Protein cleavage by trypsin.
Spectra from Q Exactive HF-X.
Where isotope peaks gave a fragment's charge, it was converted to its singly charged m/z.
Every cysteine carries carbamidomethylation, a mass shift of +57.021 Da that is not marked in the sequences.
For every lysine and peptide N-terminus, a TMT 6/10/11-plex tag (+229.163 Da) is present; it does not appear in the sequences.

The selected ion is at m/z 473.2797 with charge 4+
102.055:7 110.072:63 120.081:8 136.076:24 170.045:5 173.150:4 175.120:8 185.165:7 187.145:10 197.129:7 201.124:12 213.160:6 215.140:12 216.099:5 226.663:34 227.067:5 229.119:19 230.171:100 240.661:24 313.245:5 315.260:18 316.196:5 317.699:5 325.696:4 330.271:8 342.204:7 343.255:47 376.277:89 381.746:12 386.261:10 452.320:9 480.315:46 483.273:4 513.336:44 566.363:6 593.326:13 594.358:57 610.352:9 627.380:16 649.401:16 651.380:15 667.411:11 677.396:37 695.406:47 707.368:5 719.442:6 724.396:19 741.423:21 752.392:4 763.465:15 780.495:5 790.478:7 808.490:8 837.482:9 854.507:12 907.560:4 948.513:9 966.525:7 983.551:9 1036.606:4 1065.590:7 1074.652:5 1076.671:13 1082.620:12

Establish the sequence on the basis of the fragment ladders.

The precursor m/z of 473.2797 at charge 4+ translates to a neutral mass of 1889.090 Da.

In the y series, reading runs from the C-terminus and begins at water plus a proton (19.018):
y1 376.277: +357.259 = K(+229.16)
y2 513.336: +137.059 = H
y3 627.380: +114.044 = N
y4 741.423: +114.043 = N
y5 854.507: +113.084 = L/I
y6 983.551: +129.044 = E
y7 1082.620: +99.069 = V
Gap from the last y ion to MH+: 807.48 = a stretch that the mass alone does not identify

We read the b series from the N-terminus, starting from a proton (1.007):
b1 343.255: +342.248 = L/I with the terminal +229.16
b2 480.315: +137.060 = H
b3 594.358: +114.043 = N
b4 695.406: +101.048 = T
b5 808.490: +113.084 = L/I
b6 907.560: +99.070 = V
b7 1036.606: +129.046 = E

The spectrum matches LHNTIVEINNHK, whose calculated mass is 1889.089 Da. The steps do not tell L from I, so the letters chosen there are not shown by the ladders.

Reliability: 0.99
Ions assigned:
102.055	imm E
110.072	imm H
185.165	IV-CO internal
187.145	TI-CO internal
197.129	TI-H2O internal
201.124	VE-CO internal
213.160	IV internal
215.140	TI internal
216.099	NT internal
229.119	VE internal
230.171	intact tag
240.661	b2²⁺
315.260	a1
342.204	IVE internal
343.255	b1
376.277	y1
452.320	a2
480.315	b2
483.273	y6-H2O²⁺
513.336	y2
566.363	a3
594.358	b3
610.352	y3-NH3
627.380	y3
667.411	a4
677.396	b4-H2O
695.406	b4
724.396	y4-NH3
741.423	y4
780.495	a5
790.478	b5-H2O
808.490	b5
837.482	y5-NH3
854.507	y5
907.560	b6
966.525	y6-NH3
983.551	y6
1036.606	b7
1065.590	y7-NH3
1082.620	y7